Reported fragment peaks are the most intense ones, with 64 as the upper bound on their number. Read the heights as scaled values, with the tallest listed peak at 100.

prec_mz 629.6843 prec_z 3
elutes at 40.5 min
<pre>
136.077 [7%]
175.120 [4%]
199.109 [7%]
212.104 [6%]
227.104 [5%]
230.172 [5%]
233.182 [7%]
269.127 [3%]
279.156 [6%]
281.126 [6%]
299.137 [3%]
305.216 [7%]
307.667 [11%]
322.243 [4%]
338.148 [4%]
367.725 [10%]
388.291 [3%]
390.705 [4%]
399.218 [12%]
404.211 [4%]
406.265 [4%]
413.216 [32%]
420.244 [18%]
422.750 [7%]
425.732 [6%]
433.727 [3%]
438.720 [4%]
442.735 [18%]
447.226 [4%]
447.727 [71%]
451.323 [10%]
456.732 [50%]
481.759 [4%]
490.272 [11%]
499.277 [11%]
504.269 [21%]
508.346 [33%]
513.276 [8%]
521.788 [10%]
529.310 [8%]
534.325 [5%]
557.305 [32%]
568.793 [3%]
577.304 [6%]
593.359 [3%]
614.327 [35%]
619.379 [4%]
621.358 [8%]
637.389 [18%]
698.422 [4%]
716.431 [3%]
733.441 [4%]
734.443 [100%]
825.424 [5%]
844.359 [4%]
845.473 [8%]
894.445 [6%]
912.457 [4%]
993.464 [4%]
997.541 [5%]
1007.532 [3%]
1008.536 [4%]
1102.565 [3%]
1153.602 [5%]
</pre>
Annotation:
451.323: y1+ +K[+304.2071]
508.346: y2+ +G
637.389: y3+ +E
734.443: y4+ +P
367.725: y4++
420.244: b1+ +[+304.2071]-D
557.305: b2+ +H
279.156: b2++
614.327: b3+ +G
307.667: b3++
825.424: b5+ +PN
413.216: b5++
912.457: b6+ +S
456.732: b6++
513.276: b7++ +L
1153.602: b8+ +Q
577.304: b8++
619.379: y3-H2O+
716.431: y4-H2O+
845.473: y5-NH3+
422.750: y5-H2O++
404.211: b5-H2O++
894.445: b6-H2O+
447.727: b6-H2O++
1007.532: b7-H2O+
504.269: b7-H2O++
568.793: b8-NH3++
529.310: a2+
199.109: internal-PE-CO
212.104: internal-PN
227.104: internal-PE
269.127: internal-GPN
281.126: internal-PNS-H2O
299.137: internal-PNS
305.216: cleaved tag
1008.536: b7-H2O+ isotope
Candidates: {"[+304.2071]-DHGPNSLQPEGK[+304.2071]": "99%"}
Mods: a TMTpro tag on the N-terminus and a TMTpro tag on K12
Calculated mass: 1886.0143 Da
Intensity explained: 77%
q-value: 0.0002
Order not fixed by the main ion series: P4-N5

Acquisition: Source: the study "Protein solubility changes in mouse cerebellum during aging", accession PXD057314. Organism: Mus musculus. Recorded for this sample: run type: fraction series; material: cerebellum; fraction: 54. Proteins were subjected to digestion with trypsin. Instrument: Orbitrap Exploris 480; fragmentation: HCD.